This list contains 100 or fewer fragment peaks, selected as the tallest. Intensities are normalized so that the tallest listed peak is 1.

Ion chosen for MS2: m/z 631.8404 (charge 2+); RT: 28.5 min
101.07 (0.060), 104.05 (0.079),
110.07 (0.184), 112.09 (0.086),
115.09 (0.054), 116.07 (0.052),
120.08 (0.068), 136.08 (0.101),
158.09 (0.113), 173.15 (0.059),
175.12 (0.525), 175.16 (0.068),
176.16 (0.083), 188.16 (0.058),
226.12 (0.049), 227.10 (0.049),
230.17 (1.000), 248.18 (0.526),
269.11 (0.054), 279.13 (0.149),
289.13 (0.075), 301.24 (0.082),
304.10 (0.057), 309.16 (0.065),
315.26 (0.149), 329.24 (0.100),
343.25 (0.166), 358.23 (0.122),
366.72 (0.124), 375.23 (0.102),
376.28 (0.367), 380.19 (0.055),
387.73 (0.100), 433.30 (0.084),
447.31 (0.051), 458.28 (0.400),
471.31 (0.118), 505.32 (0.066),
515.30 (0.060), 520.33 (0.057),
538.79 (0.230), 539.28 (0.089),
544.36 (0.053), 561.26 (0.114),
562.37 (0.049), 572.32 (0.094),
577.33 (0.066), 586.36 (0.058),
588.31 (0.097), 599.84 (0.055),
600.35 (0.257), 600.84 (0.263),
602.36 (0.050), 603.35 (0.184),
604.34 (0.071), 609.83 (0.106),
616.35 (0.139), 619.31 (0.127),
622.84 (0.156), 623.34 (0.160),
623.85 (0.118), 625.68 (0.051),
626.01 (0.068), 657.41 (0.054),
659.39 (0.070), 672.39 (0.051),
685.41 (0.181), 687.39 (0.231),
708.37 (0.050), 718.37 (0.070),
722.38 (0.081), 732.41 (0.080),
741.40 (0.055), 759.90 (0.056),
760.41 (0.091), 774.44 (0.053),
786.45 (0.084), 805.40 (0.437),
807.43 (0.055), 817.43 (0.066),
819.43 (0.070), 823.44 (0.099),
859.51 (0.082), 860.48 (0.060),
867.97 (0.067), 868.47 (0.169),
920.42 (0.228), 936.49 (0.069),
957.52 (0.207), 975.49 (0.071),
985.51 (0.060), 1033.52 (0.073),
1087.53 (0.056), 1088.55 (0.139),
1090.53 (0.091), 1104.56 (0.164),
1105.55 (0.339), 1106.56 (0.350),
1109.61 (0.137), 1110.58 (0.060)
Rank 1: [+229.1629]-IDGGITGNMR
Chance of being right: 99%
Alternatives: nothing close
Calculated monoisotopic mass: 1261.6652 Da
Share of listed intensity explained: 34%
Backbone bonds with an ion: 8 of 9
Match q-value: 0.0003
Source protein: Chromodomain-helicase-DNA-binding protein 4 (Chd4, E9PU01)
Position in protein: 1096-1105
Observed mass: 1261.666 Da
Peak identities: 175.12 (y(1)) | 805.40 (y(8)) | 920.42 (y(9)) | 343.25 (b(1)) | 458.28 (b(2)) | 515.30 (b(3)) | 572.32 (b(4)) | 685.41 (b(5)) | 786.45 (b(6)) | 957.52 (b(8)) | 1088.55 (b(9)) | 158.09 (y(1)-NH3) | 289.13 (y(2)-NH3) | 315.26 (a(1)) | 622.84 (precursor-H2O++) | 104.05 (imm(M)) | 112.09 (imm(R-NH3)) | 230.17 (whole tag) | 623.34 (precursor-H2O++ 13C)

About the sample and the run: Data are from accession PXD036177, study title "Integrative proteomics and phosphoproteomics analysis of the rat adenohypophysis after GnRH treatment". This one is from Rattus norvegicus. Experimental condition: material: adenohypophysis; multiplexed conditions: negative control and GnRH (gonadorelin) treated. Proteins were subjected to digestion with trypsin. Spectra from Q Exactive HF, fragmentation method HCD.